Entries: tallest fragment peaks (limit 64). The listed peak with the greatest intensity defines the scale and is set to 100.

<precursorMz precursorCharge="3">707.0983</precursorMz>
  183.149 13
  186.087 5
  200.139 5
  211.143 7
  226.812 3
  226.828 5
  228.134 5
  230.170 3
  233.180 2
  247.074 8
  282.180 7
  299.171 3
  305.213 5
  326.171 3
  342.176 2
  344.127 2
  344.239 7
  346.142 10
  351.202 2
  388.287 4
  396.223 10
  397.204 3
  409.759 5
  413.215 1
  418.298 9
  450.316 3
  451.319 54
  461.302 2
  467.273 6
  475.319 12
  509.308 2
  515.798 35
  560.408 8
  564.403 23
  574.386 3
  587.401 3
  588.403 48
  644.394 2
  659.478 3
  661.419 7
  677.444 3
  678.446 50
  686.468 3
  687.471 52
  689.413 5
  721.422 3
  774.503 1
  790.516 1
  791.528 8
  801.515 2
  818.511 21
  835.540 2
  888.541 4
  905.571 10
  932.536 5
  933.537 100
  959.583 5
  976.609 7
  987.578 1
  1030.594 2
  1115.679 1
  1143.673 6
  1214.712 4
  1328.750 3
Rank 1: [+304.2071]-LGIVMDPIANINIK[+304.2071]
Chance of being right: 99%
Modifications: a TMTpro tag on the N-terminus and a TMTpro tag on K14; Formula: C84[13C]14H169N19[15N]4O25S; Bond coverage: 13 of 13; Precursor neutral mass: 2118.273 Da
What each peak is: 183.149 = PI-CO internal | 186.087 = AN internal | 200.139 = NI-CO internal | 211.143 = PI internal | 228.134 = NI internal | 247.074 = MD internal | 282.180 = PIA internal | 299.171 = IAN internal | 305.213 = whole tag | 326.171 = DPI internal | 342.176 = NIN internal | 344.127 = MDP internal | 346.142 = VMD internal | 396.223 = PIAN internal | 413.215 = ANIN internal | 418.298 = b1 | 451.319 = y1 | 475.319 = b2 | 509.308 = PIANI internal | 560.408 = a3 | 564.403 = y2 | 588.403 = b3 | 659.478 = a4 | 661.419 = y3-NH3 | 678.446 = y3 | 687.471 = b4 | 774.503 = y4-NH3 | 790.516 = a5 | 791.528 = y4 | 818.511 = b5 | 888.541 = y5-NH3 | 905.571 = y5 | 933.537 = b6 | 959.583 = y6-NH3 | 976.609 = y6 | 1030.594 = b7 | 1115.679 = a8 | 1143.673 = b8 | 1214.712 = b9 | 1328.750 = b10

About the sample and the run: Proteins were cut into peptides with trypsin. The mass spectrometer used for acquisition was Orbitrap Fusion Lumos.